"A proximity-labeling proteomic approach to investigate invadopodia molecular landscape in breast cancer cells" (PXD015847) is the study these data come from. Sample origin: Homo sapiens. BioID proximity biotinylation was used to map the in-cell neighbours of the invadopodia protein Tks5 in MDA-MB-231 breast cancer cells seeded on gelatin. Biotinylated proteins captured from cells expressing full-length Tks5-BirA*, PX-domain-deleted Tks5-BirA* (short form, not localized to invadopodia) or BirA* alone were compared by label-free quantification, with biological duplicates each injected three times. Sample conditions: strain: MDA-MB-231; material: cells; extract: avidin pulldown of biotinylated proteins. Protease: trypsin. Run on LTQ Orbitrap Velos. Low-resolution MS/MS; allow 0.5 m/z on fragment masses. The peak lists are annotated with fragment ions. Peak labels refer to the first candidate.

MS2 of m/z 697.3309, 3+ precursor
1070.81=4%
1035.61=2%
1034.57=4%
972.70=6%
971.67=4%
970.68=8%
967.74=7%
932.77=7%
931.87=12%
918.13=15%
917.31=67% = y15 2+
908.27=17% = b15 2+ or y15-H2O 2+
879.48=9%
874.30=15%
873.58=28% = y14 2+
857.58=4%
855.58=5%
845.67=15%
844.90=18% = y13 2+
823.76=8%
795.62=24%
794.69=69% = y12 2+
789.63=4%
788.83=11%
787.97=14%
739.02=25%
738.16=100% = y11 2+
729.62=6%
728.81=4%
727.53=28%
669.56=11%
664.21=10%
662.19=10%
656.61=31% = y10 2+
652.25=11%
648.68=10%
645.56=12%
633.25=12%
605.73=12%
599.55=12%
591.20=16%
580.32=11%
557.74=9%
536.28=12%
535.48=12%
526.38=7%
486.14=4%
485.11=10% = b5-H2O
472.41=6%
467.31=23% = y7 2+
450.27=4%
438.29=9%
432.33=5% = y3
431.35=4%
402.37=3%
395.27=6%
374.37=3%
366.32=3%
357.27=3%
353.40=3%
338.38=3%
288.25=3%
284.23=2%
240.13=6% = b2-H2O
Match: EQSGTIYLQHADE[+57.0215]EREK - 20% / EQSGTIYLQHADEE[+57.0215]REK - 20% / EQSGTIYLQHADEERE[+57.0215]K - 20% / EQSGTIYLQHAD[+57.0215]EEREK - 5%
These differ only in where the modification sits.
Precursor neutral mass: 2088.971 Da